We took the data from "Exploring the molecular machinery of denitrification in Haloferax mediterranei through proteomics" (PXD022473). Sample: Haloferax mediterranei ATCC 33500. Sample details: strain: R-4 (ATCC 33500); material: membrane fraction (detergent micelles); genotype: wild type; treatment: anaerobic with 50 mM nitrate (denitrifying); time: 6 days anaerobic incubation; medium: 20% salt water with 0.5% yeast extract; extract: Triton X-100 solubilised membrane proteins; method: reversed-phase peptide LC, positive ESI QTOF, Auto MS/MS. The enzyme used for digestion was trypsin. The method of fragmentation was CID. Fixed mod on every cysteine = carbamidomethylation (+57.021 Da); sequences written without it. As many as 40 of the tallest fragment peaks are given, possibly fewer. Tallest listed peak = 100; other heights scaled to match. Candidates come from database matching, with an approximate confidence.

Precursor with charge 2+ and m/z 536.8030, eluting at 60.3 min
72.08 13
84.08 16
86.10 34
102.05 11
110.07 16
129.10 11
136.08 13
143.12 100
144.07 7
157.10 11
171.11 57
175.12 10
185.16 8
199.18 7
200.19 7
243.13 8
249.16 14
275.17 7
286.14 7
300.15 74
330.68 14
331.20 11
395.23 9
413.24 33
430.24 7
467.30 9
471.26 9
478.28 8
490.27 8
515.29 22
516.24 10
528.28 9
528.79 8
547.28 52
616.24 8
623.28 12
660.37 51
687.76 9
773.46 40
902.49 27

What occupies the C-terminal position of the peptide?
R, arginine.

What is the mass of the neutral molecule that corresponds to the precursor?
1071.591 Da, where the mass equals 2 times (m/z − 1.00728).

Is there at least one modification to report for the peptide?
No reportable modification.

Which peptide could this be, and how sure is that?
GIEIIGDVTR, 99%

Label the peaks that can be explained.
| m/z | ion |
|---|---|
| 72.08 | immonium V |
| 86.10 | immonium L/I |
| 143.12 | a2 |
| 171.11 | b2 |
| 175.12 | y1 |
| 243.13 | internal IE |
| 300.15 | b3 |
| 330.68 | y6 2+ |
| 395.23 | b4-H2O |
| 413.24 | b4 |
| 490.27 | y4 |
| 528.28 | p-NH3 2+ |
| 547.28 | y5 |
| 660.37 | y6 |
| 773.46 | y7 |
| 902.49 | y8 |